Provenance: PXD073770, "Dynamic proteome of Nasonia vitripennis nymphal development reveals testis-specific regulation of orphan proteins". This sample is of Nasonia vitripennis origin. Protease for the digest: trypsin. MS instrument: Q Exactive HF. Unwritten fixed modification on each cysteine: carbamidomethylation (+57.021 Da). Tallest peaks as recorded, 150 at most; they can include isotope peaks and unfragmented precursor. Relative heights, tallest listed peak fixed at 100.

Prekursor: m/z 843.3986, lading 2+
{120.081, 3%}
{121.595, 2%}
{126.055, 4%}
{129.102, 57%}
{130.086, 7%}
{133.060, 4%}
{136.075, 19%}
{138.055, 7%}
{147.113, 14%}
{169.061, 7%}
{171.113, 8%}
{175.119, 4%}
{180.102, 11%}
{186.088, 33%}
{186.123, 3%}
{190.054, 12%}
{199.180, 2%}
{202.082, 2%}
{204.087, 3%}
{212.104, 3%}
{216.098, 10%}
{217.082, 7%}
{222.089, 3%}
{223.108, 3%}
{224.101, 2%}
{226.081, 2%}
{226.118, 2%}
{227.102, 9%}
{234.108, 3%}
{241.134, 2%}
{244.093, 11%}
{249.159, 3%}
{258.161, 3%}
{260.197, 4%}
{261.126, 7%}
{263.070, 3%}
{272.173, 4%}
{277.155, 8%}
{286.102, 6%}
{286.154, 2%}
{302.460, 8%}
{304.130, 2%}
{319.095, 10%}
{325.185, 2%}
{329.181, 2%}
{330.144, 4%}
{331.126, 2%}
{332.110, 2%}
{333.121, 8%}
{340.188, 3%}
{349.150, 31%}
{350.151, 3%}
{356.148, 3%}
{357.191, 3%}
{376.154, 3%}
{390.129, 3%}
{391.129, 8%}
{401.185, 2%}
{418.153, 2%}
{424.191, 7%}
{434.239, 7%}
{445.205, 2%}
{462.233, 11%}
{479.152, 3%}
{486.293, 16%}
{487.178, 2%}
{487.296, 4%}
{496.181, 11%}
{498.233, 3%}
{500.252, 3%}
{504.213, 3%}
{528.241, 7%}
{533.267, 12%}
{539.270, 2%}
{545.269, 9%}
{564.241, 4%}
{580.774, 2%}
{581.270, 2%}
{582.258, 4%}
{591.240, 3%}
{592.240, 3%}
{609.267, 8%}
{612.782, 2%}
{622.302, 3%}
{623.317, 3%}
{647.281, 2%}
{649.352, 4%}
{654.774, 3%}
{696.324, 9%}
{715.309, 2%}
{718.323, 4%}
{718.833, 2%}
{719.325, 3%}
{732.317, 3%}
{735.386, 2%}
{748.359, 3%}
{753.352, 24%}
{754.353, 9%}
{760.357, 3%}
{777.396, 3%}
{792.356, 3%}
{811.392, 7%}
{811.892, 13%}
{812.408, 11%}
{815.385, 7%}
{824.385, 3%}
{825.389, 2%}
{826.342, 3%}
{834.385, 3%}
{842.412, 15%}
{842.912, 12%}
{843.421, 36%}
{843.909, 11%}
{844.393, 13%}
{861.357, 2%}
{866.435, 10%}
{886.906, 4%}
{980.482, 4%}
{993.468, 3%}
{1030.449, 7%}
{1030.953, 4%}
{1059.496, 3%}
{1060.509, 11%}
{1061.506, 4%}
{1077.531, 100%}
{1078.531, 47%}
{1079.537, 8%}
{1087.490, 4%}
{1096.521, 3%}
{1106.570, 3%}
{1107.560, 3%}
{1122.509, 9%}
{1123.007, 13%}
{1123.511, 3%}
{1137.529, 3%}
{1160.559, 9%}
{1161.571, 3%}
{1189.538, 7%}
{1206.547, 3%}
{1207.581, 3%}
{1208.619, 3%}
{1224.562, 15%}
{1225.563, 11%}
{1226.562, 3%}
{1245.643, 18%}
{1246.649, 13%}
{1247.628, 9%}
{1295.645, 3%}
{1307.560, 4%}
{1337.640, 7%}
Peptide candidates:
  GQYLM(ox)PNIGYGSNQK (very high)
Calculated mass: 1684.7879 Da; Intensity explained: 48%; Cleavages seen: 10 of 14; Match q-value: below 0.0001; Order not fixed by the main ion series: G1-Q2, G11-Q14
Peak labels:
ion	m/z
y1-H2O	129.10
y1-NH3	130.09
immonium Y	136.08
y1	147.11
b2-NH3	169.06
int IG	171.11
b2	186.09
int SN	202.08
int PN	212.10
int YL-CO	249.16
int LM(ox)	261.13
int YL	277.16
int PNI	325.19
b3	349.15
b3 isotope	350.15
int YLM(ox)	424.19
a4	434.24
b4-NH3	445.21
b4	462.23
y5	533.27
y10 2+	539.27
b5-CH4SO	545.27
a5	581.27
b5-NH3	592.24
b5	609.27
y11 2+	612.78
y6	696.32
y7	753.35
y7 isotope	754.35
p-H2O 2+	834.39
y8	866.44
y9	980.48
y10-NH3	1060.51
y10-NH3 isotope	1061.51
y10	1077.53
y10 isotope	1078.53
y10 2nd isotope	1079.54
y11-H2O	1206.55
y11	1224.56
y11 isotope	1225.56
y11 2nd isotope	1226.56
y12	1337.64